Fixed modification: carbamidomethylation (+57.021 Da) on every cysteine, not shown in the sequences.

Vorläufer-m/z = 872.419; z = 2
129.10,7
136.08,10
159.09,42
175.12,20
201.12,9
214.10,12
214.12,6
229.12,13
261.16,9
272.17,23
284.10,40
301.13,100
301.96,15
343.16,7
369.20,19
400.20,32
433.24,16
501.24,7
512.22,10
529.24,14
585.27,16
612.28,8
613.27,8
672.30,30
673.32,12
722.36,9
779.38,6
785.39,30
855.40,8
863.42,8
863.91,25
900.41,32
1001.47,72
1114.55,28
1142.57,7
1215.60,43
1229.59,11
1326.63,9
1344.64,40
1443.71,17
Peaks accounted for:
m/z 159.09: imm. W
m/z 175.12: y(1)
m/z 201.12: int(LS)
m/z 214.12: int(NV)
m/z 229.12: int(VE)
m/z 284.10: b(2)-NH3
m/z 301.13: b(2)
m/z 343.16: int(NVE)
m/z 369.20: y(3)
m/z 400.20: b(3)
m/z 501.24: a(4)
m/z 512.22: b(4)-NH3
m/z 529.24: b(4)
m/z 585.27: y(5)
m/z 612.28: b(5)-H2O
m/z 613.27: b(5)-NH3
m/z 672.30: y(6)
m/z 722.36: y(13)^2
m/z 779.38: y(14)^2
m/z 785.39: y(7)
m/z 863.42: precursor-H2O^2
m/z 863.91: precursor-NH3^2
m/z 900.41: y(8)
m/z 1001.47: y(9)
m/z 1114.55: y(10)
m/z 1215.60: y(11)
m/z 1326.63: y(12)-H2O
m/z 1344.64: y(12)
m/z 1443.71: y(13)
Possible identities:
- WNVETLTDLSSEGHR (very high, 99%)
Theoretical neutral mass: 1742.8224 Da
Explained intensity: 84%
Measured neutral mass: 1742.823 Da
Residues whose order the peaks leave open: S11-E12, G13-H14

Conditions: The sample derives from Arabidopsis thaliana. Conditions of this sample: strain: Columbia-0; genotype: wild type. Enzymatic digestion was performed using trypsin. Note that the data were acquired on Q Exactive HF with HCD fragmentation.